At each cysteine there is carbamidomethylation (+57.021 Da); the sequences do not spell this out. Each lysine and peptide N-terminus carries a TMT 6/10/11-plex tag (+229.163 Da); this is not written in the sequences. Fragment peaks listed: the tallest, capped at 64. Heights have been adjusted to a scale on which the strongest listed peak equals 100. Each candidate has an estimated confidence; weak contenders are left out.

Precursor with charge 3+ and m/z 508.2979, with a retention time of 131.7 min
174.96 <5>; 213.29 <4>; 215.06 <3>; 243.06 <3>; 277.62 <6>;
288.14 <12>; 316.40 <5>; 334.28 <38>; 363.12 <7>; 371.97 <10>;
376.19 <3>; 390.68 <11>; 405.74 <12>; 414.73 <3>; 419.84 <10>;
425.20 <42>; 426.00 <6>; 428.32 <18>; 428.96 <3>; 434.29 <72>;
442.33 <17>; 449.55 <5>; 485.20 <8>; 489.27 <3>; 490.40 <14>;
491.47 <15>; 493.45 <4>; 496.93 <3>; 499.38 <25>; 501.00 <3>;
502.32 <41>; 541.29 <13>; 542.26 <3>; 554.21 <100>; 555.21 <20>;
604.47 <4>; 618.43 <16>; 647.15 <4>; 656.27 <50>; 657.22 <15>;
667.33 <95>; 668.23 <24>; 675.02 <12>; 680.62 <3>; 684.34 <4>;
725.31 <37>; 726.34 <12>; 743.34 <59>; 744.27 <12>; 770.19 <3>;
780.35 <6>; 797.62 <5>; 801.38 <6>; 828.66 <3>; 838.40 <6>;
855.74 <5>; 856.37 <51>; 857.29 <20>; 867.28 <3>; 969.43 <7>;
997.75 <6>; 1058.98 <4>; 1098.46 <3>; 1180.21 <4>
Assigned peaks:
ion	m/z
y1	174.96
y2	288.14
y3	425.20
y4	554.21
y4 2+	277.62
y5	667.33
y5 2+	334.28
y6	780.35
y6 2+	390.68
y7 2+	434.29
y8 2+	491.47
b2	428.32
b3	541.29
b4	656.27
b5	743.34
b5 2+	371.97
b6	856.37
b7	969.43
b7 2+	485.20
b8	1098.46
b9 2+	618.43
b10 2+	675.02
b5-H2O	725.31
b5-H2O 2+	363.12
b6-H2O	838.40
b6-H2O 2+	419.84
p-H2O 3+	502.32
y3 13C	426.00
b3 13C	542.26
y4 13C	555.21
b4 13C	657.22
y5 13C	668.23
b5-H2O 13C	726.34
b5 13C	744.27
b6 13C	857.29
Sequence: PTIDSIIEHLR (prob. 0.99)
Modified residues: only the fixed ones; Calculated mass: 1521.8718 Da; Mass error: +0.1 ppm; Intensity explained: 84%; Bond coverage: 9 of 10; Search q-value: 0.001; Protein: Heat shock 70 kDa protein 12A (HSPA12A, O43301); Protein positions: 454-464; Organism: Homo sapiens; Precursor neutral mass: 1521.872 Da; Order not fixed by the main ion series: P1-T2

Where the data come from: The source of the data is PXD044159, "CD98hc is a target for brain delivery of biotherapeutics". Species of origin: Homo sapiens. Enzyme used for proteolysis: trypsin. For these measurements the instrument was Orbitrap Fusion and fragmentation was done by CID. The fragment scans are low resolution (about ±0.5 m/z).